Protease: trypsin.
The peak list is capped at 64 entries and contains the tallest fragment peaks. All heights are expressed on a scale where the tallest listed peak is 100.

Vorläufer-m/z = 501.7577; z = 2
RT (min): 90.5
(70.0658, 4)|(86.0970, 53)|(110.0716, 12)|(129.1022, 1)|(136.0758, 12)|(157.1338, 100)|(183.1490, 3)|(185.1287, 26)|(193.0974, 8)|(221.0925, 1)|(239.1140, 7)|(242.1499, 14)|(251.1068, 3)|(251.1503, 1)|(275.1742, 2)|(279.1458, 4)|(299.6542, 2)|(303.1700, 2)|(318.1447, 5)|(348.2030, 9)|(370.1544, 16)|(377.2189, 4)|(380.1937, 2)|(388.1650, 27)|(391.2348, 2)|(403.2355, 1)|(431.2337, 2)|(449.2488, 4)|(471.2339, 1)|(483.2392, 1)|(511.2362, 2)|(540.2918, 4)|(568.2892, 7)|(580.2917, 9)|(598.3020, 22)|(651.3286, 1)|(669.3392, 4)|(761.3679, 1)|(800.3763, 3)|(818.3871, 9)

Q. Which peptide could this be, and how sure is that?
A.
* AIGYPIHTM - confident

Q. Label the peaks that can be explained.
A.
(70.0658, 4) imm(P)|(86.0970, 53) imm(L/I)|(110.0716, 12) imm(H)|(129.1022, 1) unknown|(136.0758, 12) imm(Y)|(157.1338, 100) a2|(183.1490, 3) unknown|(185.1287, 26) b2|(193.0974, 8) GY-CO internal|(221.0925, 1) GY internal|(239.1140, 7) HT internal|(242.1499, 14) b3|(251.1068, 3) y2|(251.1503, 1) IH internal|(275.1742, 2) unknown|(279.1458, 4) unknown|(299.6542, 2) y5(2+)|(303.1700, 2) unknown|(318.1447, 5) GYP internal|(348.2030, 9) PIH internal|(370.1544, 16) y3-H2O|(377.2189, 4) unknown|(380.1937, 2) unknown|(388.1650, 27) y3|(391.2348, 2) unknown|(403.2355, 1) unknown|(431.2337, 2) unknown|(449.2488, 4) PIHT internal|(471.2339, 1) unknown|(483.2392, 1) y4-H2O|(511.2362, 2) unknown|(540.2918, 4) unknown|(568.2892, 7) unknown|(580.2917, 9) y5-H2O|(598.3020, 22) y5|(651.3286, 1) unknown|(669.3392, 4) unknown|(761.3679, 1) y6|(800.3763, 3) y7-H2O|(818.3871, 9) y7

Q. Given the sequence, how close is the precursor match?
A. Compared with the calculated m/z (501.7575), the error amounts to +0.4 ppm.

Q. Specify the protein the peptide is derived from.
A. Dihydrolipoyl dehydrogenase (pdhD, P0A0E8), residues 460 to 468; number of other genes with the same peptide: 3.